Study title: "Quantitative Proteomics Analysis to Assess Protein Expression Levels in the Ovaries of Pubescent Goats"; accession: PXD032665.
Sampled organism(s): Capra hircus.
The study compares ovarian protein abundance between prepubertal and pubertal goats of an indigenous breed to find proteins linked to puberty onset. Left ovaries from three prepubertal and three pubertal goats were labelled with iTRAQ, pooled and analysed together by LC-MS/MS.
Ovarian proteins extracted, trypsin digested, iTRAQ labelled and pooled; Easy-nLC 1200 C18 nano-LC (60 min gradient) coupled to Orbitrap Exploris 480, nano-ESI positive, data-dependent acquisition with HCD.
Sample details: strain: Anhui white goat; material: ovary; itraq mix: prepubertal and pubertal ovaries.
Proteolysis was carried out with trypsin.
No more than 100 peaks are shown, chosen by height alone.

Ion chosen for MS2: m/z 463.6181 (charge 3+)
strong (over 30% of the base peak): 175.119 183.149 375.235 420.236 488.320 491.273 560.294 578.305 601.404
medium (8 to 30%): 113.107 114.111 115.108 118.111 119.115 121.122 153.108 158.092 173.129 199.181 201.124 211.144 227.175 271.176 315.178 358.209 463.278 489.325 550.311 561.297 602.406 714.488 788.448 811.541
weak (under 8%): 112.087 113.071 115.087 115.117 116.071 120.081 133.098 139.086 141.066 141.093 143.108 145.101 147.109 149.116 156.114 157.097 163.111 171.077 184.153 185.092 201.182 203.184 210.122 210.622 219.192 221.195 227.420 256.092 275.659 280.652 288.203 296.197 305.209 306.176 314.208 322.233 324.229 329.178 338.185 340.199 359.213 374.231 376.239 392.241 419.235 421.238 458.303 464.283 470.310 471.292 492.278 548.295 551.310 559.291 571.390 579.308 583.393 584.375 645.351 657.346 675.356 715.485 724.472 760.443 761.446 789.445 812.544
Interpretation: [iTRAQ8plex]-DASPILISLR (prob. 99%)
Formula: C55[13C]7H109N16[15N]O18 | Monoisotopic mass: 1387.8342 Da | Precursor mass error: -1.2 ppm | Explained intensity: 86% | Backbone bonds with an ion: 9 of 9 | Precursor neutral mass: 1387.832 Da | Order not shown by the fragments: none
Fragment ions:
  112.09 imm(R-NH3)
  113.11 tag reporter
  114.11 tag reporter
  115.11 tag reporter
  115.12 tag reporter
  118.11 tag reporter
  119.12 tag reporter
  121.12 tag reporter
  157.10 SP-CO internal
  158.09 y1-NH3
  173.13 IS-CO internal
  175.12 y1
  183.15 PI-CO internal
  184.15 PI-CO internal isotope
  185.09 SP internal
  199.18 IL-CO internal
  201.12 IS internal
  211.14 PI internal
  227.18 IL internal
  271.18 y2-NH3
  288.20 y2
  296.20 LIS-H2O internal
  314.21 LIS internal
  324.23 PIL internal
  358.21 y3-NH3
  359.21 y3-NH3 isotope
  375.24 y3
  376.24 y3 isotope
  392.24 a1
  420.24 b1
  421.24 b1 isotope
  470.31 y4-H2O
  471.29 y4-NH3
  488.32 y4
  489.33 y4 isotope
  491.27 b2
  492.28 b2 isotope
  550.31 a3
  551.31 a3 isotope
  560.29 b3-H2O
  561.30 b3-H2O isotope
  578.31 b3
  579.31 b3 isotope
  583.39 y5-H2O
  584.38 y5-NH3
  601.40 y5
  602.41 y5 isotope
  657.35 b4-H2O
  675.36 b4
  714.49 y6
  715.49 y6 isotope
  788.45 b5
  789.45 b5 isotope
  811.54 y7
  812.54 y7 isotope